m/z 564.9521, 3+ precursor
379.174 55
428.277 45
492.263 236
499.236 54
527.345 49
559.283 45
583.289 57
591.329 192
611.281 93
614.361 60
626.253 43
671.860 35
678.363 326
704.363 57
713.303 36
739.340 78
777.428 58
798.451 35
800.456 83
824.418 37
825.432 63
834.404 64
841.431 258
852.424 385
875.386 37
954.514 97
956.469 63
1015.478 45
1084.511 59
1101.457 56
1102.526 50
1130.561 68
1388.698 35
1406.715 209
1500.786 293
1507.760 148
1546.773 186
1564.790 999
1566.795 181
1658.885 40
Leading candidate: GAGTSDHLLYSVLM[Oxidation]GR 0.99
Modifications: oxidation on M14
Chemical formula: C72H117N21O24S
Theoretical neutral mass: 1691.8301 Da
Share of listed intensity explained: 79%
Backbone bonds with an ion: 10 of 15
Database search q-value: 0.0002
Labelled peaks: 379.174: y3; 492.263: y4; 591.329: y5; 678.363: y6; 841.431: y7; 954.514: y8; 1406.715: y12; 1507.760: y13; 1564.790: y14; 626.253: b7; 739.340: b8; 852.424: b9; 1015.478: b10; 1102.526: b11; 614.361: y6-CH4SO; 777.428: y7-CH4SO; 1388.698: y12-H2O; 1500.786: y14-CH4SO; 1546.773: y14-H2O; 834.404: b9-H2O; 499.236: b10-H2O^2; 1084.511: b11-H2O; 559.283: parent-NH3^3

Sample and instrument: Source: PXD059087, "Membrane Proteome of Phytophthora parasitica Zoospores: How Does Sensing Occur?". The biological source of the sample is Phytophthora nicotianae. Conditions of this sample: material: zoospore flagella membrane fraction; time: zoospore stage; medium: V8 liquid medium, then 2% water agar for 7 days, zoospores released in water; extract: membrane-enriched (Mem-PER), SDS-PAGE gel band in-gel tryptic digest. Digest: trypsin. Acquisition was done on timsTOF Pro.